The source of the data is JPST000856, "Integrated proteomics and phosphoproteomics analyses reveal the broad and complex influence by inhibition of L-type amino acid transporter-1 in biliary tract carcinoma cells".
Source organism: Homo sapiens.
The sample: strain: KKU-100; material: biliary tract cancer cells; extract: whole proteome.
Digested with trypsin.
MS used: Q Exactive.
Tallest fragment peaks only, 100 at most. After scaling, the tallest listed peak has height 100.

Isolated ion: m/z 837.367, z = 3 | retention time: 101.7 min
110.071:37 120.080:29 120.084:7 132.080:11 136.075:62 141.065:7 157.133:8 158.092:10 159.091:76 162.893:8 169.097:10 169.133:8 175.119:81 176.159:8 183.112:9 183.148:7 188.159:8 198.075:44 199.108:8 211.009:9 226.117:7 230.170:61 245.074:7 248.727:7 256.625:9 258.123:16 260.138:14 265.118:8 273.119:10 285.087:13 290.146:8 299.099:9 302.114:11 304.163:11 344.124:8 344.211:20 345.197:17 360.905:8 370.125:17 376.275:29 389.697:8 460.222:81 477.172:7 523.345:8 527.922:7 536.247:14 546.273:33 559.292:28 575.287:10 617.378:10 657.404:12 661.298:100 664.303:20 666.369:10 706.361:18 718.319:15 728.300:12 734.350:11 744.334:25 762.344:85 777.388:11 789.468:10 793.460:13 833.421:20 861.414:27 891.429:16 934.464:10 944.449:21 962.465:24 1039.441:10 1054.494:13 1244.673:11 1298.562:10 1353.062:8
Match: (+229.16)-NSDDTVTWDEYNIQM(+15.99)YDR
Estimated probability: 99%
PTMs: a TMT 6/10/11-plex tag on the N-terminus and oxidation on M15
Elemental formula: C104[13C]4H157N26[15N]O40S
Intensity explained: 55%
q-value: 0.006
Protein match: Reticulocalbin-2 (RCN2, Q14257)
Taxon: Homo sapiens
Residues the ladder does not order: S2-D3, W8-I13, Q14-Y16
Peak annotations: 136.075 (imm. Y) | 158.092 (y1-NH3) | 159.091 (imm. W) | 175.119 (y1) | 230.170 (whole tag) | 245.074 (internal-DE) | 273.119 (y2-NH3) | 290.146 (y2) | 302.114 (internal-WD) | 344.211 (b1) | 536.247 (y4-CH4SO) | 546.273 (b3) | 661.298 (b4) | 664.303 (y5-CH4SO) | 728.300 (y5) | 734.350 (a5) | 744.334 (b5-H2O) | 762.344 (b5) | 777.388 (y6-CH4SO) | 833.421 (a6) | 861.414 (b6) | 891.429 (y7-CH4SO) | 934.464 (a7) | 944.449 (b7-H2O) | 962.465 (b7) | 1054.494 (y8-CH4SO) | 1298.562 (y10-CH4SO)